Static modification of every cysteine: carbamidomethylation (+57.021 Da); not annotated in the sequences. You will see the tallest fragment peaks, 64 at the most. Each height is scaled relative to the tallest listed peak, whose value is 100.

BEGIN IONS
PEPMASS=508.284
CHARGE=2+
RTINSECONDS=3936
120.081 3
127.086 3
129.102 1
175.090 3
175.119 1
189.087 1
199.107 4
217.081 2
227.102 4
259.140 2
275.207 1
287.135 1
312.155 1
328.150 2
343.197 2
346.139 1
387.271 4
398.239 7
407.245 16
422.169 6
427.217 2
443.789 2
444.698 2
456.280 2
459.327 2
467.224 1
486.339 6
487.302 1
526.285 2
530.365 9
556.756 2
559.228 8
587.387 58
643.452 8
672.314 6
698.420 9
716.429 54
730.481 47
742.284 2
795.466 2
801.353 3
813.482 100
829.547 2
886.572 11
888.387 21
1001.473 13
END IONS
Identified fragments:
175.119,y1
387.271,y3
486.339,y4
587.387,y5
716.429,y6
813.482,y7
407.245,y7++
698.420,y6-H2O
795.466,y7-H2O
398.239,y7-H2O++
175.090,a2
199.107,int. PE-CO
227.102,int. PE
328.150,int. PET
427.217,int. PETV
526.285,int. PETVV
Candidate: AMPETVVIR
Match probability: 0.99
Mods: none
Elemental formula: C44H78N12O13S
Share of listed intensity explained: 62%
Bond coverage: 6 of 8
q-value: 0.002
From protein: Ankyrin-1 (ANK1, P16157)
Specificity: one end was not made by the enzyme

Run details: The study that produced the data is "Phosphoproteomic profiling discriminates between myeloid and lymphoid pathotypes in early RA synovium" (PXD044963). The sample comes from Homo sapiens. Sample details: material: synovial tissue biopsy; clinical group: rheumatoid arthritis, lymphoid pathotype; treatment: none (treatment-naive); extract: total proteome. Cleaved with trypsin. For these measurements the instrument was Q Exactive.